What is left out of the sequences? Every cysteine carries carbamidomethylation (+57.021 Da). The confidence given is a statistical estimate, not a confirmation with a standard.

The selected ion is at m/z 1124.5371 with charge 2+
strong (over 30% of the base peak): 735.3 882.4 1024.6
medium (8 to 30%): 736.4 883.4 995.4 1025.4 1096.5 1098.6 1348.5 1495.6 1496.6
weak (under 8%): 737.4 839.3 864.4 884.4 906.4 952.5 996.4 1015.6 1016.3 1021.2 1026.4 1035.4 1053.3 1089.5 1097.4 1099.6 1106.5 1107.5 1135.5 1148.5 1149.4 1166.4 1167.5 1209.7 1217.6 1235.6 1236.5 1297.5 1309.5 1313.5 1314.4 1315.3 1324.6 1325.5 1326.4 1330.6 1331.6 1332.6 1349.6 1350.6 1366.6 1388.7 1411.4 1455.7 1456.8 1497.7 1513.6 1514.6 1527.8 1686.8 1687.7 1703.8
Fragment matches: y6 = 735.3 | y7 = 882.4 | y8 = 995.4 | y9 = 1096.5 | y10 = 1209.7 | y11 = 1324.6 | y12 = 1455.7 | y14 = 1686.8 | y17 2+ = 1024.6 | b12 = 1366.6 | b13 = 1513.6 | y7-H2O = 864.4 | b8-H2O = 906.4 | b11-H2O = 1235.6 | b12-H2O = 1348.5 | b13-H2O = 1495.6 | y6 isotope = 736.4 | y7 isotope = 883.4 | y8 isotope = 996.4 | y9 isotope = 1097.4 | b11-H2O isotope = 1236.5 | y11 isotope = 1325.5 | b12-H2O isotope = 1349.6 | y12 isotope = 1456.8 | b13-H2O isotope = 1496.6 | b13 isotope = 1514.6 | y14 isotope = 1687.7
ID: TVPTYCAMDLTLFPFDTQK
P(correct): 99%
PTMs: only the fixed ones; Elemental formula: C102H154N22O31S2; Intensity explained: 69%; Bonds covered: 9 of 18; Taxon: Magallana gigas; Observed mass: 2247.060 Da; Order not fixed by the main ion series: T1-V2, P3-Y5, C6-A7, P14-K19

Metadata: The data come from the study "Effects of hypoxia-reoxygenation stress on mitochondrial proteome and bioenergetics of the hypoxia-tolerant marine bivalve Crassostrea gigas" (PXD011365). This sample is of Magallana gigas origin. Experimental condition: material: gill mitochondria; extract: phosphoprotein-enriched mitochondrial proteins. Protease for the digest: trypsin. Fragments were measured at unit resolution, so match them within 0.5 m/z.